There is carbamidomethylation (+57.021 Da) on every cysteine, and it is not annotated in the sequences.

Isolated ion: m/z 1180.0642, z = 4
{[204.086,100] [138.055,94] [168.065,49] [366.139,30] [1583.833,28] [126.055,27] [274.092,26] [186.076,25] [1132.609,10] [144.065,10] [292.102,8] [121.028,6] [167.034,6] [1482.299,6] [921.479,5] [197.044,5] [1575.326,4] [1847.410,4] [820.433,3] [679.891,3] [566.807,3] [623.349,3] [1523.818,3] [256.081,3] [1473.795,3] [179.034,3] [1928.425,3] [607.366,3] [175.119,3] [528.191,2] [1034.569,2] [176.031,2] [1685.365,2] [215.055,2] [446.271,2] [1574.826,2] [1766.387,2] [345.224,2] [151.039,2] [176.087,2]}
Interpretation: LSLHRPALEDLLLGSEAN[+1751.6242]LTCTLTGLR selected as M+2 (90%)
Calculated monoisotopic mass: 4714.2152 Da
Bond coverage: 10 of 26
Peak assignments: 204.086 is oxonium HexNAc, 138.055 is oxonium HexNAc fragment, 168.065 is oxonium HexNAc-2H2O, 366.139 is oxonium HexHexNAc, 1583.833 is Y1^2, 274.092 is oxonium NeuAc-H2O, 186.076 is oxonium HexNAc-H2O, 1132.609 is b10, 144.065 is oxonium HexNAc fragment, 292.102 is oxonium NeuAc, 1482.299 is Y0^2, 921.479 is y8, 820.433 is y7, 679.891 is b12^2, 566.807 is b10^2, 623.349 is b11^2, 607.366 is b5, 175.119 is y1, 528.191 is oxonium Hex2HexNAc, 1034.569 is y9, 1685.365 is Y2^2, 446.271 is y4, 345.224 is y3

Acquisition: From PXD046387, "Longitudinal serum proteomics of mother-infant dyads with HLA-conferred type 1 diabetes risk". The specimen is from Homo sapiens. Sample conditions: material: serum; clinical group: HLA-conferred type 1 diabetes risk; time: time of delivery. Enzyme used for proteolysis: trypsin. Recorded with HCD fragmentation (instrument: Q Exactive HF).